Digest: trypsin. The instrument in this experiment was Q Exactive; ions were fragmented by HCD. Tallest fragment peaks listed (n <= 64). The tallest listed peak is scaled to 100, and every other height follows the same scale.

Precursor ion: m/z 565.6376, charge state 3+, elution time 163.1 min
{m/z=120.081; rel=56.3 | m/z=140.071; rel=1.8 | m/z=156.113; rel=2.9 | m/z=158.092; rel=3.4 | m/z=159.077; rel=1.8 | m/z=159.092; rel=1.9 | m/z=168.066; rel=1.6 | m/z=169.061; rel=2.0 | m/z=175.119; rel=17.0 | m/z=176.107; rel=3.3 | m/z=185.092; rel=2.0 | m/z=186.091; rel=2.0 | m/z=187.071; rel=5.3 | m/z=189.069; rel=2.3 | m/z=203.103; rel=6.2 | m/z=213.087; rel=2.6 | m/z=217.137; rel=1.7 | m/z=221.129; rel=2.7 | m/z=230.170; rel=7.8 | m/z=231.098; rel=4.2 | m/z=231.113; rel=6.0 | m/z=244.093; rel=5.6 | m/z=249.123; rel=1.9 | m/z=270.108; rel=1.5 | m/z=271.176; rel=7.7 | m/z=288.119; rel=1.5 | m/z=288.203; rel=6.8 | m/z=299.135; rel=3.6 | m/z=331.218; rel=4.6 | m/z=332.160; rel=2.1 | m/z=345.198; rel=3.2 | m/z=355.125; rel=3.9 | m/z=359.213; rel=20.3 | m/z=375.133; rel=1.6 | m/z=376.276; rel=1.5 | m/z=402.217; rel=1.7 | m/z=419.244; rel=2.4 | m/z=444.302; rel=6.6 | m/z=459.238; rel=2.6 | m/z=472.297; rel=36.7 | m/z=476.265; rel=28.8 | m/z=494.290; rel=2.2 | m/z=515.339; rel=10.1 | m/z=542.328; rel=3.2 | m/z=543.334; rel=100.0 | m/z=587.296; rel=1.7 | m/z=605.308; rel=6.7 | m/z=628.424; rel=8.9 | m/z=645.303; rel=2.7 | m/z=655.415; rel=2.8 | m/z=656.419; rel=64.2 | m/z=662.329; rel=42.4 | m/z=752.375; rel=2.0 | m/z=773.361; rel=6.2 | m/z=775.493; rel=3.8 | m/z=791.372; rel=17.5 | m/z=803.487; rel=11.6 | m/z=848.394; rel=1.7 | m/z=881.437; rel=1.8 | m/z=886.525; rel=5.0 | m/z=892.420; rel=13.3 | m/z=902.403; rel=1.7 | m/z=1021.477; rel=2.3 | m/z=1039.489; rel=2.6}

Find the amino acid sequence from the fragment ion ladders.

Precursor neutral mass is 1693.891 Da (m/z 565.6376, charge state 3+).

y fragments, read from the C-terminus, starting with one water and one proton (19.018):
y1 175.119: +156.101 = R
y2 288.203: +113.084 = L/I
y3 419.244: +131.041 = M
y4 476.265: +57.021 = G
y5 605.308: +129.043 = E
y6 662.329: +57.021 = G
y7 791.372: +129.043 = E
y8 892.420: +101.048 = T
y9 1039.489: +147.069 = F
End of the y ladder to MH+: 655.41 = residues left unassigned

Start at 1.007 (a proton) and follow the b series from the N-terminus:
b1 359.213: +358.206 = E with the terminal +229.16
b2 472.297: +113.084 = L/I
b3 543.334: +71.037 = A
b4 656.419: +113.085 = L/I
b5 803.487: +147.068 = F

The peptide that matches is (tmt)-ELALFTEGEGMLR, with a calculated mass of 1693.891 Da. The mass differences alone cannot distinguish L from I.

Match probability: 99%
Identified fragments: imm. F = 120.08 | y1-NH3 = 158.09 | int. EG-CO = 159.08 | int. EG-H2O = 169.06 | y1 = 175.12 | int. EG = 187.07 | int. GM = 189.07 | int. TE-CO = 203.10 | int. TE-H2O = 213.09 | int. FT-CO = 221.13 | whole tag = 230.17 | int. TE = 231.10 | int. FT-H2O = 231.11 | int. GEG = 244.09 | int. FT = 249.12 | int. TEG-H2O = 270.11 | y2-NH3 = 271.18 | int. TEG = 288.12 | y2 = 288.20 | a1 = 331.22 | b1 = 359.21 | int. GEGM = 375.13 | y3-NH3 = 402.22 | y3 = 419.24 | a2 = 444.30 | y4-NH3 = 459.24 | b2 = 472.30 | y4 = 476.27 | a3 = 515.34 | b3 = 543.33 | y5-H2O = 587.30 | y5 = 605.31 | a4 = 628.42 | y6-NH3 = 645.30 | b4 = 656.42 | y6 = 662.33 | y7-H2O = 773.36 | a5 = 775.49 | y7 = 791.37 | b5 = 803.49 | b6-H2O = 886.53 | y8 = 892.42 | y9-H2O = 1021.48 | y9 = 1039.49